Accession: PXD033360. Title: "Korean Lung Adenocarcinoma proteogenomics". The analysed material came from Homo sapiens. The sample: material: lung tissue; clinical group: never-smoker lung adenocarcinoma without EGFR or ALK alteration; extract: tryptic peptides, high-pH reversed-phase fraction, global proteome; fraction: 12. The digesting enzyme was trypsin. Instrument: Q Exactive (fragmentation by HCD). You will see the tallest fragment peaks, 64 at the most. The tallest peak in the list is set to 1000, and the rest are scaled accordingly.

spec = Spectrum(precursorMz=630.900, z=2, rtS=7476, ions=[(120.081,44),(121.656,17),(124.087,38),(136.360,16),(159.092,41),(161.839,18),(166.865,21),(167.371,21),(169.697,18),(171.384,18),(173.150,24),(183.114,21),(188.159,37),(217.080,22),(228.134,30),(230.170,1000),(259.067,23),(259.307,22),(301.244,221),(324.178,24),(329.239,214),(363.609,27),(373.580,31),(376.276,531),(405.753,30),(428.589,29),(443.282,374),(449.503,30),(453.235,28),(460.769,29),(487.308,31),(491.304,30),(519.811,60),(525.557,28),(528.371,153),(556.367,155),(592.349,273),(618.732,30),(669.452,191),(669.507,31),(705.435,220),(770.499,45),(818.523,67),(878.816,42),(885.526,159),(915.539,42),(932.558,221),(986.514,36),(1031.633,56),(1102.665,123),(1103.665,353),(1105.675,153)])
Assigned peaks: 230.17 (intact tag), 376.28 (y1), 443.28 (b2), 592.35 (y3), 932.56 (y6), 301.24 (a1), 705.44 (y4), 329.24 (b1), 669.45 (b4), 885.53 (b6), 556.37 (b3), 528.37 (a3), 818.52 (y5), 770.50 (b5), 915.54 (y6-NH3), 228.13 (internal NI), 491.30 (y2)
Best match: (tmt)-VNILTDK(tmt) - high
Chemical formula: C51[13C]8H103N11[15N]2O16
Intensity explained: 71%
Cleavages seen: 6 of 6
Protein match: Spectrin alpha chain, erythrocytic 1 (SPTA1, P02549)
Organism: Homo sapiens
Measured neutral mass: 1259.785 Da
Residues the ladder does not order: none